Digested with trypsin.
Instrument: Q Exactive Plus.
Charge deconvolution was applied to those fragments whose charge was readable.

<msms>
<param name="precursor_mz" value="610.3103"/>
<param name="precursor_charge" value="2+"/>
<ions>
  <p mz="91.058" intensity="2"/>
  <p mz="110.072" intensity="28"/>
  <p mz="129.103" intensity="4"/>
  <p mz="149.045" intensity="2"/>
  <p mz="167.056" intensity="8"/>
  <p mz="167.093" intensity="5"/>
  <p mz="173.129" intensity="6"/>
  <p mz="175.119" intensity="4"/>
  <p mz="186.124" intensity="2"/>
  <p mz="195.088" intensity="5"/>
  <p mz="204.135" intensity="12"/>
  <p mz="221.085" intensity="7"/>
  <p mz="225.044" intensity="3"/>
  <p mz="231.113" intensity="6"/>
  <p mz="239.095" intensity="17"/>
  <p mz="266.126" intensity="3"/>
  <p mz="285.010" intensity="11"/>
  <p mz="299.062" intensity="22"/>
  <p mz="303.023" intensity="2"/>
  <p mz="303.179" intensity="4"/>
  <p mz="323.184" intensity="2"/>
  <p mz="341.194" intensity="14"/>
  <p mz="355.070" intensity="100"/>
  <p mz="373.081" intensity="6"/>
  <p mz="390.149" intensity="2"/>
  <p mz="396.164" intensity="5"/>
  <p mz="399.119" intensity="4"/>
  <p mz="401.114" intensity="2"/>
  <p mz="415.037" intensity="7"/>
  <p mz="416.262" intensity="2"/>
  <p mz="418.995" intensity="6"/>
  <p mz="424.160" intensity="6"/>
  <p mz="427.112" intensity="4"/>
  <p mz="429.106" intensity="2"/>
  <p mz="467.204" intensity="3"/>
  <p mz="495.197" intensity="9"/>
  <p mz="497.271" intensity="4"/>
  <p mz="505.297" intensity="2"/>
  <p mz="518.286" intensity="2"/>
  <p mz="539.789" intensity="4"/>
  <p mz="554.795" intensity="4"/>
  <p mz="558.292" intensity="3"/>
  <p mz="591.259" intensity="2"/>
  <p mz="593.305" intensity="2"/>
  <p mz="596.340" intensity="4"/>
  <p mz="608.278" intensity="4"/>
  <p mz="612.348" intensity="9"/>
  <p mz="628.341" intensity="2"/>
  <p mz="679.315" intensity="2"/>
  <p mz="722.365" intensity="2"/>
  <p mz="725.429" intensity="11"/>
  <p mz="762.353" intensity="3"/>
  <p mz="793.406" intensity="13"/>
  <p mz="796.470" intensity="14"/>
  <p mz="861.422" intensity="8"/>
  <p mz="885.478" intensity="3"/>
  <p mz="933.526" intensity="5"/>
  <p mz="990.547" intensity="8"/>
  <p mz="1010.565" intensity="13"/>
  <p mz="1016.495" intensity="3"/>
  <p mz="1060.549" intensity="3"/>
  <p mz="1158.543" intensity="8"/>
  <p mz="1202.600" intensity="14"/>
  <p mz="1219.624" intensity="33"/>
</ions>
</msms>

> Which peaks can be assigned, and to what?
y2 (204.14), y3 (341.19), y6 (612.35), y7 (725.43), y8 (796.47), y9 (933.53), y10 (990.55), b4 (424.16), b5 (495.20), b6 (608.28), b7 (679.32), b10 (1016.50), y1-H2O (129.10), y2-H2O (186.12), y3-H2O (323.18), b6-NH3 (591.26), b8-H2O (762.35), b9-H2O (861.42), a4 (396.16), a5 (467.20), parent (1219.62), int. GHA (266.13), imm(H) (110.07)

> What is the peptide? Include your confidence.
NDGHAIATVHGK
Confidence: 0.99

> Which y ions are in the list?
y2, y3, y6, y7, y8, y9 and y10.

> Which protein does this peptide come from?
Probable ATP-binding protein YheS (DM877_15060, A0A4Q2E9S4), residues 105 to 116; the same sequence is also encoded elsewhere (other genes: 11).